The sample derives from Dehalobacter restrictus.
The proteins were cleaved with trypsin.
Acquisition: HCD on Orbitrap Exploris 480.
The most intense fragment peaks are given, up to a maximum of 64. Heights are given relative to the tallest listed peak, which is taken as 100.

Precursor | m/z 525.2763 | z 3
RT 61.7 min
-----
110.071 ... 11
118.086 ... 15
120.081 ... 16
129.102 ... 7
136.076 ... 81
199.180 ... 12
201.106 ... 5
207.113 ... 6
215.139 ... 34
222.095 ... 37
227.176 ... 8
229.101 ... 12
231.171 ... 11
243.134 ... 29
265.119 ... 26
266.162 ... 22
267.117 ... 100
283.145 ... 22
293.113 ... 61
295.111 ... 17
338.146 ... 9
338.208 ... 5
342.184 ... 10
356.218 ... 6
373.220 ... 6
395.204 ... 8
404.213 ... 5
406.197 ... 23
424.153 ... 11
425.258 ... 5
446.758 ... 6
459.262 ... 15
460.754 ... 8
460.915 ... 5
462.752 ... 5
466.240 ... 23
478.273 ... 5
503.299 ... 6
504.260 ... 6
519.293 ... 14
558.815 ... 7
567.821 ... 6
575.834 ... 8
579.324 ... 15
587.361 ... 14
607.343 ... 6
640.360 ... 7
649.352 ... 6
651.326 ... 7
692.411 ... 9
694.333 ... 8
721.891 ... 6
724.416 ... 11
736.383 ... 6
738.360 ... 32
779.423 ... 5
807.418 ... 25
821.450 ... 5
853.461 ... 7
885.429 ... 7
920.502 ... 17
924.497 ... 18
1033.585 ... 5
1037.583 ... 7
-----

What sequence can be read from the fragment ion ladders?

Precursor: m/z 525.2763; charge: 3+; neutral mass: 1572.807 Da.

y ladder as read from the C-terminus, with water plus a proton (19.018) as the base:
y1 118.086: +99.068 = V
y2 231.171: +113.085 = L/I
y4 459.262: +228.091 = a gap consistent with M + P, or N + N
y5 587.361: +128.099 = K
y6 724.416: +137.055 = H
y7 853.461: +129.045 = E
y8 924.497: +71.036 = A
y9 1037.583: +113.086 = L/I
From: last y ion; to: whole peptide (MH+); difference: 536.23 = an open gap

The b ions, taken from the N-terminus, build up from a proton (1.007):
b2 295.111: +294.104 = a gap consistent with F + M(+15.99), or M + Y
b3 424.153: +129.042 = E

Across the two ladders, b 424.153 to the complement of y 1037.583: 113.09 = L/I

Together the steps give [294.104 Da]ELLAEHK[228.091 Da]LV, with each open stretch written as its mass. Each L may be isoleucine.

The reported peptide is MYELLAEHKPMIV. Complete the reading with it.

294.104 = MY (calculated 294.104)
228.091 = PM (calculated 228.093)
Total: 1572.804 Da calculated, 1572.807 Da from the precursor.

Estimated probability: 0.99
Peaks accounted for: immonium H = 110.071, y1 = 118.086, immonium Y = 136.076, y2 = 231.171, a2 = 267.117, b2 = 295.111, int. AEH = 338.146, int. ELL-H2O = 338.208, int. PMI = 342.184, int. ELL = 356.218, int. EHK = 395.204, int. YEL = 406.197, b3 = 424.153, y4 = 459.262, y8 2+ = 462.752, int. AEHK = 466.240, y9 2+ = 519.293, y10 2+ = 575.834, y5 = 587.361, y11 2+ = 640.360, y12 2+ = 721.891, y6 = 724.416, y7 = 853.461, y8 = 924.497, y9 = 1037.583